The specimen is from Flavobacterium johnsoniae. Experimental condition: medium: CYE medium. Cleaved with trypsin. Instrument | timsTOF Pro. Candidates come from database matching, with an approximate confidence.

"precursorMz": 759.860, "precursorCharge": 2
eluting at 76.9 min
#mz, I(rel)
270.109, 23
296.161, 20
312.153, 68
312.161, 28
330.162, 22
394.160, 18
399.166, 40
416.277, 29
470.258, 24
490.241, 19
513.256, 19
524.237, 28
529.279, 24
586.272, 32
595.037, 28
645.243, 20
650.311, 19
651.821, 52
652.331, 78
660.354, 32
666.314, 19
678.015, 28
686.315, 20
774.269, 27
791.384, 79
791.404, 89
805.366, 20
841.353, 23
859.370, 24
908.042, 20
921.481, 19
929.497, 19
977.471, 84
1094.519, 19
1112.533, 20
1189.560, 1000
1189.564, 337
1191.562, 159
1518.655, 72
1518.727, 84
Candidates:
1. ESIPDWMDELGVK - 90%
Modifications: none | Elemental formula: C67H103N15O23S | Cleavages seen: 5 of 12 | Source protein: 16S rRNA (Cytosine967-C5)-methyltransferase (SAMN05444388_102336, A0A1M5J1I5) | Species: Flavobacterium johnsoniae | Precursor neutral mass: 1517.705 Da | Order not shown by the fragments: E1-S2, P4-D5, D8-K13
Fragment assignments:
660.35  y6
791.40  y7 +M
977.47  y8 +W
1189.56  y10 +PD
651.82  y11^2 +I
330.16  b3 +ESI
859.37  b7
586.27  y10-H2O^2
312.15  b3-H2O
524.24  b5-H2O
841.35  b7-H2O
399.17  int(PDW)
774.27  int(PDWMDE)